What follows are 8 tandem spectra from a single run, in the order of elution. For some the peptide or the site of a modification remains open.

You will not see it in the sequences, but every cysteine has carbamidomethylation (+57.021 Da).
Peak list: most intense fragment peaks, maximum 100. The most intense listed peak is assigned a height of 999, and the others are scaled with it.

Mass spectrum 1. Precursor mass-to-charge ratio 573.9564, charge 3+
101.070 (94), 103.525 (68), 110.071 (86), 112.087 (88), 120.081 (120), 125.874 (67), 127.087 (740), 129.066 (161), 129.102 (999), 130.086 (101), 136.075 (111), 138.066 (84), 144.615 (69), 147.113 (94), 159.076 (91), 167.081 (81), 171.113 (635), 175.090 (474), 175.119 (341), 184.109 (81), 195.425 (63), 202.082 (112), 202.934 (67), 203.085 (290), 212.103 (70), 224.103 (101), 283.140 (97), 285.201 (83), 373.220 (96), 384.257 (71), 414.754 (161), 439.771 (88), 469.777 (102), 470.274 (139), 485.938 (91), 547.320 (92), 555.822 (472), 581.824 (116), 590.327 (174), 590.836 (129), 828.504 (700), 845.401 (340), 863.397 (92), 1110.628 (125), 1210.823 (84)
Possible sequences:
1. LGASNS[+79.9663]PGQPNSVKRK: 75%
2. something unlisted: 25%
Labelled peaks:
y1-H2O: 129.102
y7: 828.504
b2: 171.113
y10++: 555.822
y11-H3PO4++: 590.327
y7++: 414.754
y8-NH3++: 470.274
y10: 1110.628
y8-H2O++: 469.777
y1-NH3: 130.086
int(PGQ): 283.140
y1: 147.113
Q immonium: 101.070
R-NH3 immonium: 112.087
y2-H2O: 285.201

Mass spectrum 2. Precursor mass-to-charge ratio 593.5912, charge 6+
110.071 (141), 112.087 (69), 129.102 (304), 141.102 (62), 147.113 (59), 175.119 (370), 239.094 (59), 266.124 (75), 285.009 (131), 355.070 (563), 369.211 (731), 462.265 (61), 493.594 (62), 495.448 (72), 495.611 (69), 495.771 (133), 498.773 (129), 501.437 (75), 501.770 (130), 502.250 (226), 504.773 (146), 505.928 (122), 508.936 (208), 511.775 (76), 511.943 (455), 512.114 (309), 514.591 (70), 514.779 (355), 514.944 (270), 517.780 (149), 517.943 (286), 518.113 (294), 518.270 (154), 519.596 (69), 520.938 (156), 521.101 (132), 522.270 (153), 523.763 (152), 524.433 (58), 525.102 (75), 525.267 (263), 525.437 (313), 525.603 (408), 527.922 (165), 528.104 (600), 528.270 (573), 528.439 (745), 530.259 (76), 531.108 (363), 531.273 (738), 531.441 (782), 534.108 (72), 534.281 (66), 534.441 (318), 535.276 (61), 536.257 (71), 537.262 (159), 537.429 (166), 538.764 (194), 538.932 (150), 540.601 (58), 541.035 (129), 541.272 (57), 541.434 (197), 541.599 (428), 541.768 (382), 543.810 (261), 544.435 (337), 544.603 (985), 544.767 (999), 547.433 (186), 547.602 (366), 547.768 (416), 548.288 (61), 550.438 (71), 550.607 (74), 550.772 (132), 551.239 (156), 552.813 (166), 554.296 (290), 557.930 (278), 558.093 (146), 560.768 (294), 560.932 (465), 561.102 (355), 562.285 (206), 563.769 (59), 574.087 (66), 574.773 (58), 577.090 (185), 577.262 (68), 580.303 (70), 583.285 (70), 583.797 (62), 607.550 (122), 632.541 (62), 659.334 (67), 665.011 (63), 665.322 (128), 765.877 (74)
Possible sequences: unknown

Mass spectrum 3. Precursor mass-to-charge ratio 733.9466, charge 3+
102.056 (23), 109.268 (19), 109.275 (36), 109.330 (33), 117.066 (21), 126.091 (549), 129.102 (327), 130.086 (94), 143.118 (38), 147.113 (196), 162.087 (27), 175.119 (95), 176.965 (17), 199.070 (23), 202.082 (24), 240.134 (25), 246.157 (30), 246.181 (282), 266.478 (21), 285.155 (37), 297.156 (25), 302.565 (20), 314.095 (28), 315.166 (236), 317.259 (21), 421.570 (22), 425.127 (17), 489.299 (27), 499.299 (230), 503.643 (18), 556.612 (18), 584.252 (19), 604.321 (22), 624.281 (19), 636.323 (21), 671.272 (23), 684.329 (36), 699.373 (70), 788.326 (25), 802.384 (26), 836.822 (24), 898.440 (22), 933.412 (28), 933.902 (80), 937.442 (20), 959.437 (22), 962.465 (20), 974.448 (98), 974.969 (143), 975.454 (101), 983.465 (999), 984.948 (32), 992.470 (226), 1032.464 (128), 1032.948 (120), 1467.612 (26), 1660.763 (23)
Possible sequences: unassigned

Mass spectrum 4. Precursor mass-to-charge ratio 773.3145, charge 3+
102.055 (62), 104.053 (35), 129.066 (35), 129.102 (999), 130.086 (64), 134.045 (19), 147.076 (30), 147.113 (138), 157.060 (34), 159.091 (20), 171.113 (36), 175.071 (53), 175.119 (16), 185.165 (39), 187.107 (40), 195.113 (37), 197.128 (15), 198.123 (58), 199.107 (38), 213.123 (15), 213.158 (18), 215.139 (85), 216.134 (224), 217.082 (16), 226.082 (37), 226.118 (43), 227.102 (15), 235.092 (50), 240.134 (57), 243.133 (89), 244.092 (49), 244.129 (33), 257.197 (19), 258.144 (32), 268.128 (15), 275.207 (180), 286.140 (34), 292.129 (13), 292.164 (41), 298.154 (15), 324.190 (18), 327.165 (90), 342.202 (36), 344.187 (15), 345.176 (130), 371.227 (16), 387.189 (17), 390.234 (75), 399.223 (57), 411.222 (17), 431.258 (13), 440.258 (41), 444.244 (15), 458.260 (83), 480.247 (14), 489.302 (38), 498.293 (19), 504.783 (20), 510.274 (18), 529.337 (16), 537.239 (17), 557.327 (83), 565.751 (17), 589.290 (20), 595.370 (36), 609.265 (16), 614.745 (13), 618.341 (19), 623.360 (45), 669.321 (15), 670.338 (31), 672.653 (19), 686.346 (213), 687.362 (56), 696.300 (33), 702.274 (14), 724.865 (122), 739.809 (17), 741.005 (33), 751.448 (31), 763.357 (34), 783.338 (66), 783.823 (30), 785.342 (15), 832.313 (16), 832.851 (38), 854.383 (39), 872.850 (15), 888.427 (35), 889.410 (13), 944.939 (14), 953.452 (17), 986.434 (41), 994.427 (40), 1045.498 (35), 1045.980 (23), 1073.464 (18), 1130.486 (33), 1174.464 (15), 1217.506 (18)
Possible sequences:
1. SKELVSSSSSGS[+79.9663]DSDS[+79.9663]EVDKK: 50%
2. SKELVSSSSSGSDS[+79.9663]DS[+79.9663]EVDKK: 15%
3. SKELVSSSSS[+79.9663]GSDSDS[+79.9663]EVDKK: 10%
4. SKELVSSSS[+79.9663]SGSDSDS[+79.9663]EVDKK: 5%
5. something unlisted: 20%
The doubt is over which residue is modified.
Labelled peaks, taking the likeliest candidate:
y1-H2O: 129.102
b2: 216.134
y2: 275.207
y1: 147.113
b3: 345.176
b3-H2O: 327.165
b4: 458.260
b5: 557.327
y3: 390.234
y1-NH3: 130.086
E immonium: 102.055
b2-H2O: 198.123
y6-H3PO4: 687.362
y3-NH3++: 187.107
y4: 489.302
b2-NH3: 199.107
int(ELV): 342.202
b9-NH3: 888.427
y5: 618.341
y2-H2O: 257.197
int(ELV-H2O): 324.190
int(KEL): 371.227
a5: 529.337
y16-H3PO4++: 832.313
y6: 785.342
y6-H3PO4++: 344.187
y11-H3PO4++: 614.745

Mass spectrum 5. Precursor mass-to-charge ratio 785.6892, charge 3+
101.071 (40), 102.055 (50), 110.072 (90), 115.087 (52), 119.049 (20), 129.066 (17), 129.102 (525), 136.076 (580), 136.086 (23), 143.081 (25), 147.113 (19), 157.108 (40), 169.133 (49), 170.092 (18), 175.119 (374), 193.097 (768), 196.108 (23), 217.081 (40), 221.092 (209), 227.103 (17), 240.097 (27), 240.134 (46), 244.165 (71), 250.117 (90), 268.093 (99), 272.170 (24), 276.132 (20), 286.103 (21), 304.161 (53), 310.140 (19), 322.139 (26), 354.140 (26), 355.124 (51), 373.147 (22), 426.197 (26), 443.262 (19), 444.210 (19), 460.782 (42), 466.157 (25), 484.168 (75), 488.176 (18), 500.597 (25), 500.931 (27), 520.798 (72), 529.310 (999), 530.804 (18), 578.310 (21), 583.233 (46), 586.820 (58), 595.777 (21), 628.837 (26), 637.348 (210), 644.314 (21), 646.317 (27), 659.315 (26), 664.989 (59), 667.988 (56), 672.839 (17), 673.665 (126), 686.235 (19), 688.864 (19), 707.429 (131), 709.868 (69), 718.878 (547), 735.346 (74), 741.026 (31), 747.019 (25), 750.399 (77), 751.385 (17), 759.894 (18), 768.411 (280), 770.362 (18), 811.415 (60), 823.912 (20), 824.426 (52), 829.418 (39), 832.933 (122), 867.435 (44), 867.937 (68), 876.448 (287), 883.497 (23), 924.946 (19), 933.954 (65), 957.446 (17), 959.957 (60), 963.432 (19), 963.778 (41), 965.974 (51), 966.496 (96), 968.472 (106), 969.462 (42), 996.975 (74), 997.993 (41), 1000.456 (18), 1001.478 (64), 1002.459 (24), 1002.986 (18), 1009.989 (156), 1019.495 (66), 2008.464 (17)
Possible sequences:
1. GYTS[+79.9663]DSEVYTDHGRPGKIHR: 98%
Mods: phosphorylation on S4
Labelled peaks:
y9++: 529.310
a2: 193.097
Y immonium: 136.076
y12++: 718.878
y1: 175.119
y15++: 876.448
y13++: 768.411
y11++: 637.348
b2: 221.092
y6: 707.429
y14++: 832.933
y17-H3PO4++: 968.472
H immonium: 110.072
y9-NH3++: 520.798
y12-H2O++: 709.868
y15-NH3++: 867.937
y16++: 933.954
y10++: 586.820
y14-NH3++: 824.426
E immonium: 102.055
y15-H2O++: 867.435
y8++: 460.782
y1-H2O: 157.108
int(SE): 217.081
y11-NH3++: 628.837
int(TDH): 354.140
b3: 322.139
y10-NH3++: 578.310
y16-H2O++: 924.946
y13-NH3++: 759.894

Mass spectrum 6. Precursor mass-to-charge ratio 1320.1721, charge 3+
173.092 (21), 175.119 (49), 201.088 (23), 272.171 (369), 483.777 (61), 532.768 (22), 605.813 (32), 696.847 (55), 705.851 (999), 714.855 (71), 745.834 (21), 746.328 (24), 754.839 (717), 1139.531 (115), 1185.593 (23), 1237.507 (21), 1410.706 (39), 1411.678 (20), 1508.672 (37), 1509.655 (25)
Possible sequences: no confident match

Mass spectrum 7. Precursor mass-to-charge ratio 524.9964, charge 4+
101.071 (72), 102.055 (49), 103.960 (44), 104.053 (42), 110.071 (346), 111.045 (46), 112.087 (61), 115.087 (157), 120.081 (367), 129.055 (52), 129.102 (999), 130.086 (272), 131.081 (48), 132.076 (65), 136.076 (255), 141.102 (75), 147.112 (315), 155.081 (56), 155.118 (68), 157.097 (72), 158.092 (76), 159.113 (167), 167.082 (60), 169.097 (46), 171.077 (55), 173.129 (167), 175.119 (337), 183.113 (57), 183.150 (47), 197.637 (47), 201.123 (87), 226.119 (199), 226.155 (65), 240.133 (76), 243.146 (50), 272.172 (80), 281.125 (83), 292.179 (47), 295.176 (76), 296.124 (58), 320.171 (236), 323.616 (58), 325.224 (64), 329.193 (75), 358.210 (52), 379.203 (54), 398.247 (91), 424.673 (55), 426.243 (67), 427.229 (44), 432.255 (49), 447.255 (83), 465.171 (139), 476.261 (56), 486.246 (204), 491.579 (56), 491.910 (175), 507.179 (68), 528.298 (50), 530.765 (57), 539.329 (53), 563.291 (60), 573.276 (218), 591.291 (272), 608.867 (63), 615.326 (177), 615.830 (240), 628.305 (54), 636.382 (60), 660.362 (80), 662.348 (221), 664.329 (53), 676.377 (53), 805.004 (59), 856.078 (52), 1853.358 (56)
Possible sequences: none found

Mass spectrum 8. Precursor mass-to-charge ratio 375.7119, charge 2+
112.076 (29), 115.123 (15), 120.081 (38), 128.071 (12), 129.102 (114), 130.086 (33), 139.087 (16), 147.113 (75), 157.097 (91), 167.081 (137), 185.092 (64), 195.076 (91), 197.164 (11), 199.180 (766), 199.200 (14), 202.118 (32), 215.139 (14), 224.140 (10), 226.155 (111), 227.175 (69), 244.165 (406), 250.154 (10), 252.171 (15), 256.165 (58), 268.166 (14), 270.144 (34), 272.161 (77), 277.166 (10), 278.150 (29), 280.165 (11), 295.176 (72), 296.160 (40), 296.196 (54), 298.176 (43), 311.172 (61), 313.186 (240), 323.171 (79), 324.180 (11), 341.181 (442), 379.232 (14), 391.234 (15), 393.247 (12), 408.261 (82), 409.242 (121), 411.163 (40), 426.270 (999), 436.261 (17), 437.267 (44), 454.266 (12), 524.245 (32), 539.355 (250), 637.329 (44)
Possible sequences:
1. KSSGFPK: 30%
2. something unlisted: 70%
Labelled peaks:
y2: 244.165
y1-H2O: 129.102
y2-H2O: 226.155
y1: 147.113
F immonium: 120.081
y1-NH3: 130.086
y3: 391.234

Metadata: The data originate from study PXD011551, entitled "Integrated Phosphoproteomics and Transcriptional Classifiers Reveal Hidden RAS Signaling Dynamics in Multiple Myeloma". Derived from Homo sapiens. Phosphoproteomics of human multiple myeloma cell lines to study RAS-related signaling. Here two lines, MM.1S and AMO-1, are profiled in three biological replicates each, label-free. Experimental condition: health: multiple myeloma; strain: AMO-1; extract: phosphopeptide enrichment (Fe3+-IMAC). The protease here was trypsin. MS/MS on Q Exactive Plus, fragmentation by HCD.